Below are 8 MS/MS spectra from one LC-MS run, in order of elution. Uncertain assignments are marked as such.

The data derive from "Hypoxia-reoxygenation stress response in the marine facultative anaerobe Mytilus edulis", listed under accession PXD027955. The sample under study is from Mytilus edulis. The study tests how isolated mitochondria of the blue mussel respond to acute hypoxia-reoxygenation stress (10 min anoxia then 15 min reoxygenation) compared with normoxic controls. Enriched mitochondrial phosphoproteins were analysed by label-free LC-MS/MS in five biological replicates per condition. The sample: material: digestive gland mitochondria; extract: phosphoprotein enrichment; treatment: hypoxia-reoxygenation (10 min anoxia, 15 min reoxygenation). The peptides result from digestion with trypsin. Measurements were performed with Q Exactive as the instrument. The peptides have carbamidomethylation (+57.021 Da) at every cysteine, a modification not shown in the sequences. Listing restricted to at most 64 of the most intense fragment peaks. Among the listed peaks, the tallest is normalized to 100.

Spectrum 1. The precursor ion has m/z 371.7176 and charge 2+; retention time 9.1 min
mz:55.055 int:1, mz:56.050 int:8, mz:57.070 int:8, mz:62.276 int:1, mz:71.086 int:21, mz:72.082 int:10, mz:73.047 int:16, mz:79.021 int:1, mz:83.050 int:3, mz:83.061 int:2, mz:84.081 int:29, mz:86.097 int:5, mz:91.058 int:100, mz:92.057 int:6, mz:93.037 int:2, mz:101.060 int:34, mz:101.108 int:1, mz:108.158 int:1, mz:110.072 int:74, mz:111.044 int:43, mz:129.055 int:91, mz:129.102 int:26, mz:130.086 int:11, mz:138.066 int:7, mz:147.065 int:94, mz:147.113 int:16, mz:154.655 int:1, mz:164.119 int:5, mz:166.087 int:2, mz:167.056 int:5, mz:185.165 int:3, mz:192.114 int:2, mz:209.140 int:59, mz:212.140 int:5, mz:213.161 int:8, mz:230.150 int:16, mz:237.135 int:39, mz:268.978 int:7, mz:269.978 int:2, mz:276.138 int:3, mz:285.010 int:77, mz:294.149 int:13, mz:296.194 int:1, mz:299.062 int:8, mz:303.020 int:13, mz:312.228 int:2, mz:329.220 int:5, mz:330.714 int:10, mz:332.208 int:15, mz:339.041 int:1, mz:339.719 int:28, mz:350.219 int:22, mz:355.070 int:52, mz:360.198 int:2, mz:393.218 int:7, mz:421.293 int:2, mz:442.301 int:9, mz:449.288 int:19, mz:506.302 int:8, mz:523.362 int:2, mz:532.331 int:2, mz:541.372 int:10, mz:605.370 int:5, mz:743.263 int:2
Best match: no reliable match
Observed mass: 741.421 Da

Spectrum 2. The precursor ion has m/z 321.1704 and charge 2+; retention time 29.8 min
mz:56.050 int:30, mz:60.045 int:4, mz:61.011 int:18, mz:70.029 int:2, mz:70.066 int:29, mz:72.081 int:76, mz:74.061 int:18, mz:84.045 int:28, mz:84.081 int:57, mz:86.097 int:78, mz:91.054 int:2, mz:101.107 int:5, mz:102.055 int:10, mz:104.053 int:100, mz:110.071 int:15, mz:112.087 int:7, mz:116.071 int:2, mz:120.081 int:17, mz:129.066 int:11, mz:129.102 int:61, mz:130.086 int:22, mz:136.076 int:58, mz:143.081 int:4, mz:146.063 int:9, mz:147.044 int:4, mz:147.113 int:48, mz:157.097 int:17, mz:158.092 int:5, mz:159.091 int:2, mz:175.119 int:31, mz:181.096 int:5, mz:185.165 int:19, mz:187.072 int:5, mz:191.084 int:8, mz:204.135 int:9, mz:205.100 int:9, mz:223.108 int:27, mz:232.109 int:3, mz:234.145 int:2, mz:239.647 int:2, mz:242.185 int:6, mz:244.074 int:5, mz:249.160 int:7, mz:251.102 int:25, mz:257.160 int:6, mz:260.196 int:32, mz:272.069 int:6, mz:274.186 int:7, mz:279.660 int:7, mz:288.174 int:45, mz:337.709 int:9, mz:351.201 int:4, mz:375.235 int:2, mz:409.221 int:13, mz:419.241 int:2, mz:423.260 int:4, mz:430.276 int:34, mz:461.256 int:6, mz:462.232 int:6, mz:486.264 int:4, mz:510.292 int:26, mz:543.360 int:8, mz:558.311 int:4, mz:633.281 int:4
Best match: no reliable match
Observed mass: 640.326 Da

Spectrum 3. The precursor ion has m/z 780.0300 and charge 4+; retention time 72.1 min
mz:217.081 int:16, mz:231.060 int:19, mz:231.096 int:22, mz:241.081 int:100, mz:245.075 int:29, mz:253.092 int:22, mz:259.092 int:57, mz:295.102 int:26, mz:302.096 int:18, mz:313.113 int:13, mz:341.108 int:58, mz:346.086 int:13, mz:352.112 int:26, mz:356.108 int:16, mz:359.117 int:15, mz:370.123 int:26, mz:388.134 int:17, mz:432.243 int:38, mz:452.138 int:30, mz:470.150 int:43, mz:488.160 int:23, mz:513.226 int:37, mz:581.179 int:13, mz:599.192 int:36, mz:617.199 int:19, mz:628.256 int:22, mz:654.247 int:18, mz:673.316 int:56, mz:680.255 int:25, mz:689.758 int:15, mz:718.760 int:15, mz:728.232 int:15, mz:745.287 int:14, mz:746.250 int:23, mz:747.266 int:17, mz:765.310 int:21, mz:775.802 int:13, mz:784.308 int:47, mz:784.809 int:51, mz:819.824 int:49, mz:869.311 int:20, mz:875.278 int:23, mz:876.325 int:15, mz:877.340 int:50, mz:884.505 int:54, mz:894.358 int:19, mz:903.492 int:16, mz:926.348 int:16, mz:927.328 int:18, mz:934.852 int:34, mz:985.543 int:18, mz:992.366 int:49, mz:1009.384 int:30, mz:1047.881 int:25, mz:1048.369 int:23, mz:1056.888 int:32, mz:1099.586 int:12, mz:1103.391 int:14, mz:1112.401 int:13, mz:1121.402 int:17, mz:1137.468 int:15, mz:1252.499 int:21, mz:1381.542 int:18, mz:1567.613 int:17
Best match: unassigned
Observed mass: 3116.091 Da

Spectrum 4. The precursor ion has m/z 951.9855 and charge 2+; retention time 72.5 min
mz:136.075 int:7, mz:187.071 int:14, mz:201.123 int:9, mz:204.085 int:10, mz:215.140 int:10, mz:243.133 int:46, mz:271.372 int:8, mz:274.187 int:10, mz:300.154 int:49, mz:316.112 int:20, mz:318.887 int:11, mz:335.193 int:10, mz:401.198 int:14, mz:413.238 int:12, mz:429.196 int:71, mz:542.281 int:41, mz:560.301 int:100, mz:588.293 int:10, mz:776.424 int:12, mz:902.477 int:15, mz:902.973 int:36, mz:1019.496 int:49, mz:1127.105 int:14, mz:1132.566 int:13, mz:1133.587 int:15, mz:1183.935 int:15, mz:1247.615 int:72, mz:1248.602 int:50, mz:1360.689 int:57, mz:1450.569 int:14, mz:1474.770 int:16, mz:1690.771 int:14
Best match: no reliable match
Observed mass: 1901.956 Da

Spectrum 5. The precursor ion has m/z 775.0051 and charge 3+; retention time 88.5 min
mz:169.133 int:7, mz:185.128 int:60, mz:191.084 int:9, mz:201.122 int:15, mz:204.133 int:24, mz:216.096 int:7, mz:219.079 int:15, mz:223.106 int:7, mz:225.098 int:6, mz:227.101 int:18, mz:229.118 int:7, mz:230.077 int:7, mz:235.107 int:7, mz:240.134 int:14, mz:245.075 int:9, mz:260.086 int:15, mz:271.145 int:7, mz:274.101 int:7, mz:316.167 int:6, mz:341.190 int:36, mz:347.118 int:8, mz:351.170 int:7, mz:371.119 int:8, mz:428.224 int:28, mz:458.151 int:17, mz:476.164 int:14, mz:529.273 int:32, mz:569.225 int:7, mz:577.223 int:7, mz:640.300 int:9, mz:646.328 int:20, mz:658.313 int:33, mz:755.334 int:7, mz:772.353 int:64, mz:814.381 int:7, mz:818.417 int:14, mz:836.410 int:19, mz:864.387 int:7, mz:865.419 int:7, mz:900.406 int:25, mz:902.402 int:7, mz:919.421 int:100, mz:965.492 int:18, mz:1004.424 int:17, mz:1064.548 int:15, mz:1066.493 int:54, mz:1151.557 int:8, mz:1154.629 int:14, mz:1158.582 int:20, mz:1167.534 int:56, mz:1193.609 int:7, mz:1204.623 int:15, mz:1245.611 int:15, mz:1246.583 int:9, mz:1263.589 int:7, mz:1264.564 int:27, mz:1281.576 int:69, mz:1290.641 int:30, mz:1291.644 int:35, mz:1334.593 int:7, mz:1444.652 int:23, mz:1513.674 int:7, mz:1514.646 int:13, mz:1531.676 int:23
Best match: no confident match
Observed mass: 2321.993 Da

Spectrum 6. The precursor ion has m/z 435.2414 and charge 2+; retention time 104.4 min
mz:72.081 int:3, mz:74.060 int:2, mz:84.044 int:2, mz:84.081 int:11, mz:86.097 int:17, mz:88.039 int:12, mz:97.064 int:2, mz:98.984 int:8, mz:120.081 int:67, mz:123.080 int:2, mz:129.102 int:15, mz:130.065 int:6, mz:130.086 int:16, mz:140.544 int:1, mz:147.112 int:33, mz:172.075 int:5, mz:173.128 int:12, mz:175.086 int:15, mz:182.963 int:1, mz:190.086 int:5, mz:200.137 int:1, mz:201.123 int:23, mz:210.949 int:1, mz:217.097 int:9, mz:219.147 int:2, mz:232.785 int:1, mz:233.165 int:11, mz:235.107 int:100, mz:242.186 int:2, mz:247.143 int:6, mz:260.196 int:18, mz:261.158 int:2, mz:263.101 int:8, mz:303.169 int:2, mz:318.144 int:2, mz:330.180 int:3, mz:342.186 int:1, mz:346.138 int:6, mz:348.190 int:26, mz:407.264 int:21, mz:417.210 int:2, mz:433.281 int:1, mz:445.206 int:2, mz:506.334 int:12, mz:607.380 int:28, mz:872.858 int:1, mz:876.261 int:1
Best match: DFTVFIK
Probability correct: 0.90
Intensity explained: 87% | Observed mass: 868.468 Da
Identified fragments: 147.112 y1, 260.196 y2, 407.264 y3, 506.334 y4, 607.380 y5, 263.101 b2, 129.102 y1-H2O, 130.086 y1-NH3, 242.186 y2-H2O, 346.138 b3-H2O, 445.206 b4-H2O, 88.039 a1, 235.107 a2, 173.128 int(TV-CO), 201.123 int(TV), 219.147 int(VF-CO), 233.165 int(FI-CO), 247.143 int(VF), 261.158 int(FI), 330.180 int(FTV-H2O), 348.190 int(FTV), 72.081 V immonium, 74.060 T immonium, 84.081 K-NH3 immonium, 86.097 L/I immonium, 120.081 F immonium

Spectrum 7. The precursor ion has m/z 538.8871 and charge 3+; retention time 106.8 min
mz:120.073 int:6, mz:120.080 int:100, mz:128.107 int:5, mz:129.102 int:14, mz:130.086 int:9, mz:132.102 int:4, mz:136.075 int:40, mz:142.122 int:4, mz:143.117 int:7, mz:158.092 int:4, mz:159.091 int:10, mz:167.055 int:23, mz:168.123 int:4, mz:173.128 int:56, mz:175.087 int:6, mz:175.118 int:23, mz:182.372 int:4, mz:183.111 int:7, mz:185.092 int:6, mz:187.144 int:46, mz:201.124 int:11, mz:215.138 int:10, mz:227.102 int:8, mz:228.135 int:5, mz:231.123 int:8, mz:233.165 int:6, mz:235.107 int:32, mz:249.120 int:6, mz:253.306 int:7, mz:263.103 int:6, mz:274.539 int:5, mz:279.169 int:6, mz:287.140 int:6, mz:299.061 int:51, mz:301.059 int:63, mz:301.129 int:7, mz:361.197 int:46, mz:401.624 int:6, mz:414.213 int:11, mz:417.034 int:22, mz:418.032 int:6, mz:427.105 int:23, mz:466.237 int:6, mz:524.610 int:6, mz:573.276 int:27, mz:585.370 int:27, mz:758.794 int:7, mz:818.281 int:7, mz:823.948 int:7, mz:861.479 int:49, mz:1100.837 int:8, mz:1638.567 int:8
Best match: no peptide assigned
Observed mass: 1613.639 Da

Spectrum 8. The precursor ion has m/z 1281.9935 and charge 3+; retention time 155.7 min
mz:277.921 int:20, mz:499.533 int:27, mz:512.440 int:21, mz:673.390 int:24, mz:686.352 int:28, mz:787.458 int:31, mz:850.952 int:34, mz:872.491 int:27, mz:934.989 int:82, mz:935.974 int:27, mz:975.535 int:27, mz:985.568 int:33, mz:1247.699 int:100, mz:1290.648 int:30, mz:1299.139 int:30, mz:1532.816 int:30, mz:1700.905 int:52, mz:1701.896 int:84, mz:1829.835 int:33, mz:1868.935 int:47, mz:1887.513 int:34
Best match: not identified
Observed mass: 3842.959 Da